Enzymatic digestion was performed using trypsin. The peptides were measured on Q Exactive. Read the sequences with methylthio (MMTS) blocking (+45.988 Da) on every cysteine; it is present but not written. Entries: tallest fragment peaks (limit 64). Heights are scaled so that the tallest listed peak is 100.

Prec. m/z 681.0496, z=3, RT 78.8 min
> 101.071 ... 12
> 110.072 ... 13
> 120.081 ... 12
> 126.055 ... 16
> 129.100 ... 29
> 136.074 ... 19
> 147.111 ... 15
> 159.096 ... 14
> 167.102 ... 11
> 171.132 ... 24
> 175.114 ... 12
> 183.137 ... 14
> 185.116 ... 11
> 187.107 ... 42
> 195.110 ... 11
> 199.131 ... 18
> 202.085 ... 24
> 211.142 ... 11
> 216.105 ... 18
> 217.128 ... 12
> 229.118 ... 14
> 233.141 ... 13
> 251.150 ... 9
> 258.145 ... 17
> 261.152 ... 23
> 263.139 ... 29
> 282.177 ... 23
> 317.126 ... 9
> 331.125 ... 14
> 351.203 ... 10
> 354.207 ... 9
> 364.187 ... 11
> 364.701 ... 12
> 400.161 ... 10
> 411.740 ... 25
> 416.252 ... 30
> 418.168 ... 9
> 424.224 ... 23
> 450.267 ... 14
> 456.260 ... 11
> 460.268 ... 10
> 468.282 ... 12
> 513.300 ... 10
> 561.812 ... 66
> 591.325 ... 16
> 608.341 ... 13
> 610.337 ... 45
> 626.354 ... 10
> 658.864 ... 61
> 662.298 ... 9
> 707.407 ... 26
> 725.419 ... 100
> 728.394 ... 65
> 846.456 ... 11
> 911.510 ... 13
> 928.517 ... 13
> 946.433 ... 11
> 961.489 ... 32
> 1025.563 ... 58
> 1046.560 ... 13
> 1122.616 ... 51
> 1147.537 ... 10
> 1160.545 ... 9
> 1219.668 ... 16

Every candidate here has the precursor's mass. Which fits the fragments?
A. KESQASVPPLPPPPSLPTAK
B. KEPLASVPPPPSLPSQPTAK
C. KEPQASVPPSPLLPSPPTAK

Pick B, KEPLASVPPPPSLPSQPTAK. Ion types: b and y; matched: 3 for A, 17 for B and 4 for C.

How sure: very high, 99%
Identified fragments:
imm(Q) 101.071
y(1) 147.111
int(SV) 187.107
int(PL) 211.142
b(2) 258.145
b(7)-H2O++ 354.207
y(7)++ 364.701
b(8)++ 411.740
y(4) 416.252
b(4)-H2O 450.267
b(9)++ 460.268
b(4) 468.282
y(11)++ 561.812
b(6)-H2O 608.341
y(12)++ 610.337
b(6) 626.354
y(13)++ 658.864
b(7)-H2O 707.407
b(7) 725.419
y(7) 728.394
y(9) 928.517
y(10) 1025.563
y(11) 1122.616
y(12) 1219.668